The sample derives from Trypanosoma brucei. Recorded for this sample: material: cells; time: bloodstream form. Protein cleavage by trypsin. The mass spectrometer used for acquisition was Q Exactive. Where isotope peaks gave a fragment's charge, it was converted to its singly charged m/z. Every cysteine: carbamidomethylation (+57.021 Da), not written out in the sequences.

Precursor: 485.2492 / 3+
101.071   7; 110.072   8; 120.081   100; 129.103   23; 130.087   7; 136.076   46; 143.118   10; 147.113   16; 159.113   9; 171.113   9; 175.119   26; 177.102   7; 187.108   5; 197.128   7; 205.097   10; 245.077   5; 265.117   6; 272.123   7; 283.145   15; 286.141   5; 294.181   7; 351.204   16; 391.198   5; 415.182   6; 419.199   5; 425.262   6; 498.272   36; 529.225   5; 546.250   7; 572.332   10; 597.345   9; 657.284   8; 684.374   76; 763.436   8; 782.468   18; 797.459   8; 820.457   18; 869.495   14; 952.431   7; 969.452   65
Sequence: VADENQISVFGFK - very strong
Formula: C66H100N16O21; Theoretical neutral mass: 1452.7249 Da; Precursor mass error: +0.6 ppm; Cleavages seen: 11 of 12; Protein match: 40S ribosomal protein S24 (Tb10.6k15.3340, Q38AM9); Residues: 56-68; Measured neutral mass: 1452.726 Da
Ion assignments:
y_1 +K	147.113
y_2 +F	294.181
y_3 +G	351.204
y_4 +F	498.272
y_5 +V	597.345
y_6 +S	684.374
y_7 +I	797.459
b_2 +VA	171.113
b_3 +D	286.141
b_4 +E	415.182
b_5 +N	529.225
b_6 +Q	657.284
y_1-H2O	129.103
y_1-NH3	130.087
a_2	143.118
int SV-CO	159.113
int FG-CO	177.102
int SV	187.108
int FG	205.097
int DE	245.077
int SVFG	391.198
imm(Q)	101.071
imm(F)	120.081